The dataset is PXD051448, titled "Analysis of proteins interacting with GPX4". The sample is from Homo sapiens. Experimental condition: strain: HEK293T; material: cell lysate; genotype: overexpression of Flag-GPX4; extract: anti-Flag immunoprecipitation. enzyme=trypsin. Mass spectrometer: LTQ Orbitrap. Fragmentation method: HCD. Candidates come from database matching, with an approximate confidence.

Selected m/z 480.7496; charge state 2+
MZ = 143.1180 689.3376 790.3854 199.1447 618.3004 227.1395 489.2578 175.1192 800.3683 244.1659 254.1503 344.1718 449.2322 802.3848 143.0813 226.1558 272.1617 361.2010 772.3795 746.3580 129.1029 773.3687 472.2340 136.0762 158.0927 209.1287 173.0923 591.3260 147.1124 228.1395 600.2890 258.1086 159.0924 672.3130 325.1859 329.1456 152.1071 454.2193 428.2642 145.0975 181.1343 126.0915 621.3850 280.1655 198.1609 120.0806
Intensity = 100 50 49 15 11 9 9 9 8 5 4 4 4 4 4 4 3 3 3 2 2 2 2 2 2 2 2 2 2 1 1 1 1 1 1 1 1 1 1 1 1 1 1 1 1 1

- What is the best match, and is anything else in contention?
  (cam)-LTAEQWR (fairly confident)

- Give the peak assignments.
  m/z 143.1180: a1
m/z 689.3376: y5
m/z 790.3854: y6
m/z 618.3004: y4
m/z 489.2578: y3
m/z 175.1192: y1
m/z 244.1659: a2
m/z 254.1503: b2-H2O
m/z 344.1718: y2-NH3
m/z 272.1617: b2
m/z 361.2010: y2
m/z 772.3795: y6-H2O
m/z 158.0927: y1-NH3
m/z 173.0923: TA internal
m/z 600.2890: y4-H2O
m/z 258.1086: EQ internal
m/z 159.0924: imm W
m/z 672.3130: y5-NH3
m/z 325.1859: b3-H2O
m/z 329.1456: AEQ internal
m/z 145.0975: TA-CO internal